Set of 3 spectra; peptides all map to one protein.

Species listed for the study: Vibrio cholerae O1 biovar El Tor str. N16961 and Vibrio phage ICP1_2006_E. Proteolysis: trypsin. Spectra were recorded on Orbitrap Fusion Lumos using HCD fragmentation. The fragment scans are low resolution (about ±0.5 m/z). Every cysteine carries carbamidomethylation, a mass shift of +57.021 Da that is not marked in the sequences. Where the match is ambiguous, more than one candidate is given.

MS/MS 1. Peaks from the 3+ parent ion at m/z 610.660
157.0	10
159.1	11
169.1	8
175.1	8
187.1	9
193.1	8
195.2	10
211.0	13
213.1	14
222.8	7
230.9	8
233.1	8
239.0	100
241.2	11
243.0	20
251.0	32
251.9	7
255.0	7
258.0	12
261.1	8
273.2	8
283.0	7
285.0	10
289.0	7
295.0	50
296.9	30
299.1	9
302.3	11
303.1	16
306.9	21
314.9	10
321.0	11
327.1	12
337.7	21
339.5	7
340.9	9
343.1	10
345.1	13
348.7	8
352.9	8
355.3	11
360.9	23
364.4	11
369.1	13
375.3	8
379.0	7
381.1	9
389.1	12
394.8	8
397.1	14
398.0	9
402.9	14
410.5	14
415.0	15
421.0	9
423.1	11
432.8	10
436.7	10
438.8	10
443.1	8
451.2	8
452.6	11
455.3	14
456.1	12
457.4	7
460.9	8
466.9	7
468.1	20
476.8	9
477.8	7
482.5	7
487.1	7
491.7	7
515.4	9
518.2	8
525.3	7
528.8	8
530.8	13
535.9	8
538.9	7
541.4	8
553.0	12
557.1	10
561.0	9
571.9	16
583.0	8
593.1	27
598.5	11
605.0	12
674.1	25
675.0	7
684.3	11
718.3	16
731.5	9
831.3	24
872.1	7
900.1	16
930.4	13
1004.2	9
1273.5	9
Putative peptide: LPCSVDDLVILHFSSK
Certainty: confident, 99%
Explained peaks: [(193.1, "b2-H2O"), (211.0, "b2"), (303.1, "y3-H2O or y5^2"), (321.0, "y3"), (343.1, "a3"), (468.1, "y4"), (557.1, "b5"), (718.3, "y6"), (831.3, "y7"), (900.1, "b8"), (930.4, "y8"), (1273.5, "y11")]

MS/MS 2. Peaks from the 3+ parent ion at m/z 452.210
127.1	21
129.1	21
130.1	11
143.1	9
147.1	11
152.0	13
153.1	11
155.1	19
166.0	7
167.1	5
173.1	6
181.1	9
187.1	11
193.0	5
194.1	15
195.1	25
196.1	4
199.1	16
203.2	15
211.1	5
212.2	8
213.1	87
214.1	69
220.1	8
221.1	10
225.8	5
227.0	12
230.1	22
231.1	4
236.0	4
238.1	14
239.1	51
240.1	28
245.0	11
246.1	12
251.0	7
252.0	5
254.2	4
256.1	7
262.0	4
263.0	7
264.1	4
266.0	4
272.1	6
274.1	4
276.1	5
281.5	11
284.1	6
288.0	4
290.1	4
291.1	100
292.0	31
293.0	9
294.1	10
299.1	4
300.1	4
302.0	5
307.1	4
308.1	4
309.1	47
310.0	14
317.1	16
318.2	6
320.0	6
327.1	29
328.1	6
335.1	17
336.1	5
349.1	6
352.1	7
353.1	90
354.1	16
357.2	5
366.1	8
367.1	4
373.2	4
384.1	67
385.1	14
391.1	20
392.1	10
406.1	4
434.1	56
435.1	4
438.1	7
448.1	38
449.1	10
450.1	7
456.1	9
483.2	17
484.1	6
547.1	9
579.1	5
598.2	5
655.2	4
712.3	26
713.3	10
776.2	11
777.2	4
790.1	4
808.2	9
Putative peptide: HTNPEGGDVGPM[+15.9949]K
Certainty: confident, 99%
Explained peaks: [(129.1, "y1-H2O"), (147.1, "y1"), (211.1, "a2"), (221.1, "b2-H2O"), (239.1, "b2"), (294.1, "y2"), (335.1, "b3-H2O"), (353.1, "b3"), (354.1, "b3 isotope"), (391.1, "y3"), (448.1, "y4"), (449.1, "y4 isotope"), (547.1, "y5"), (579.1, "b5"), (776.2, "y8"), (777.2, "y8 isotope"), (808.2, "b8")]

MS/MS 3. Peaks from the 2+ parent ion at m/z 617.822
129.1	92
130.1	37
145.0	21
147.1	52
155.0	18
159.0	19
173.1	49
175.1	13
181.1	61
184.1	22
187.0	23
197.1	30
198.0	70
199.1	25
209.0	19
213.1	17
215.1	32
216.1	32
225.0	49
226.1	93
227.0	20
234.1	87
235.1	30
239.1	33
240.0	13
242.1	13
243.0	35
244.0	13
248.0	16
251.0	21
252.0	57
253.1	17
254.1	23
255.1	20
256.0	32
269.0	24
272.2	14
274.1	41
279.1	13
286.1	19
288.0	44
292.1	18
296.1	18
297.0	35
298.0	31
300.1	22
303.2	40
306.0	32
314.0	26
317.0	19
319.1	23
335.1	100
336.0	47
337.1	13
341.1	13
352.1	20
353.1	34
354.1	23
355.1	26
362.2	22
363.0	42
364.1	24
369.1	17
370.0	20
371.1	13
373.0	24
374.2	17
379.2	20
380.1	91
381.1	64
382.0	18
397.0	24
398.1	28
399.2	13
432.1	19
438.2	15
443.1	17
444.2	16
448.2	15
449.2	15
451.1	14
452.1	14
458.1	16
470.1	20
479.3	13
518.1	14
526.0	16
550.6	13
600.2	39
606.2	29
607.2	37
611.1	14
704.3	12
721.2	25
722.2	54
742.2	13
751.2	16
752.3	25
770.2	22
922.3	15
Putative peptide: QNATVDGTITSK
Certainty: confident, 99%
Explained peaks: [(129.1, "y1-H2O"), (147.1, "y1"), (215.1, "a2"), (225.0, "b2-H2O"), (226.1, "b2-NH3"), (234.1, "y2"), (243.0, "b2"), (286.1, "a3"), (296.1, "b3-H2O"), (297.0, "b3-NH3"), (314.0, "b3"), (335.1, "y3"), (397.0, "b4-H2O"), (398.1, "b4-NH3"), (448.2, "y4"), (606.2, "y6"), (611.1, "b6-H2O"), (721.2, "y7")]

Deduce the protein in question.
Putative baseplate assembly protein (ORF75, F1D197, Vibrio phage).

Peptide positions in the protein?
LPCSVDDLVILHFSSK (85-100), QNATVDGTITSK (194-205), HTNPEGGDVGPMK (245-257).

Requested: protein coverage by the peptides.
Coverage 16% (41/257 residues).